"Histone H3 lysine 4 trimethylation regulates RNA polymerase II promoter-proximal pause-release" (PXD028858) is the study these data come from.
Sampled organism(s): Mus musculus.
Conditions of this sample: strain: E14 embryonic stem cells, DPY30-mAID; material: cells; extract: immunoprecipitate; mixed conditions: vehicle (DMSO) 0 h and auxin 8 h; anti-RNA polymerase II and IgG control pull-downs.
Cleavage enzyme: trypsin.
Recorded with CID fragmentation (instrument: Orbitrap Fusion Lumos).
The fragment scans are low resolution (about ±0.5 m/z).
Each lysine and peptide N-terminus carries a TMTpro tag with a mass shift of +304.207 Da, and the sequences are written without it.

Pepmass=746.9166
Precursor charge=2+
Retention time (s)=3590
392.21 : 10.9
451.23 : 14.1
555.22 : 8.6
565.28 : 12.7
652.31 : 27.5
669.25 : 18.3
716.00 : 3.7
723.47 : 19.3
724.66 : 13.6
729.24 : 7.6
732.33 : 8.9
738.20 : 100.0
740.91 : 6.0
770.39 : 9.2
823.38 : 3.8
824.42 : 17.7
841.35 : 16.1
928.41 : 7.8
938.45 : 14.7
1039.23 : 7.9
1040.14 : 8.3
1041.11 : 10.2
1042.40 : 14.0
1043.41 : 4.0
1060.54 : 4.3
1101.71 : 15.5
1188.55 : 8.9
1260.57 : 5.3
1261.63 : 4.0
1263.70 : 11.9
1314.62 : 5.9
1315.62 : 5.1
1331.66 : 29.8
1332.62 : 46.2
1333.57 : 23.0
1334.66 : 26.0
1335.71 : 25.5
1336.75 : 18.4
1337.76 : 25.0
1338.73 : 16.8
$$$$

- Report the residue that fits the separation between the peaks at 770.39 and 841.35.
  The step is 70.96; alanine (A) has residue mass 71.04 and matches it.

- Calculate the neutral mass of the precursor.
  The calculation (m/z − 1.00728) × 2 returns 1491.819 Da.

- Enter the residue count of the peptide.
  Number of residues: 8.

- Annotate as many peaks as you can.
  y1: 451.23
y2: 565.28
y3: 652.31
y4: 723.47
y5: 824.42
y6: 938.45
y7: 1101.71
b1: 392.21
b2: 555.22
b3: 669.25
b4: 770.39
b5: 841.35
b6: 928.41
b7: 1042.40
b5-18: 823.38
parent-18(2+): 738.20
b7 iso1: 1043.41

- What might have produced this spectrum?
  SYNTASNK
Confidence: very high
Also possible: -

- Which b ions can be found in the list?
  b1, b2, b3, b4, b5, b6 and b7.

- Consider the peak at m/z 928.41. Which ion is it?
  m/z 928.41 is b6: the first 6 residues (SYNTAS), charge 1+.